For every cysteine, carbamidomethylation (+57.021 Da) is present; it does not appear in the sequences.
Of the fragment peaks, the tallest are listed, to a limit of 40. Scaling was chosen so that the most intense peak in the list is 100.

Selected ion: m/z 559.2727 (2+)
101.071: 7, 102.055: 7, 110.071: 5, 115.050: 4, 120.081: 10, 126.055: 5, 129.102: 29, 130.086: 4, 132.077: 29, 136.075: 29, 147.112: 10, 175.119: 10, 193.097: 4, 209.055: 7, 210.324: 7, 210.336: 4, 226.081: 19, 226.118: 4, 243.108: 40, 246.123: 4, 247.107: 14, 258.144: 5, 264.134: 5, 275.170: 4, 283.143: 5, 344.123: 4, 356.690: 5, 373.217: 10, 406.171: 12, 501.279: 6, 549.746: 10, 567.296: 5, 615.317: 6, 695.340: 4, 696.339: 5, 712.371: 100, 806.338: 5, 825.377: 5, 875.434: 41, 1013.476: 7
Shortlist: {"NQYPNQPTR": 0.99}
Modified residues: none; Monoisotopic mass: 1116.5312 Da; Error: -0.3 ppm; Explained intensity: 59%; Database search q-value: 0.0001
Peak annotations: immonium Q = 101.071 | immonium Y = 136.075 | y1 = 175.119 | b2-NH3 = 226.081 | internal QP = 226.118 | b2 = 243.108 | y6²⁺ = 356.690 | y3 = 373.217 | b3 = 406.171 | y4 = 501.279 | y5 = 615.317 | y6-NH3 = 695.340 | y6 = 712.371 | y7 = 875.434

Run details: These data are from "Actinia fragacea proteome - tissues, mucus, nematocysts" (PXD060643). The sample under study is from Actinia fragacea. Sample details: material: nematocysts; extract: SDT buffer protein extract, trypsin digest. Cleaved with trypsin. Acquired on Q Exactive HF.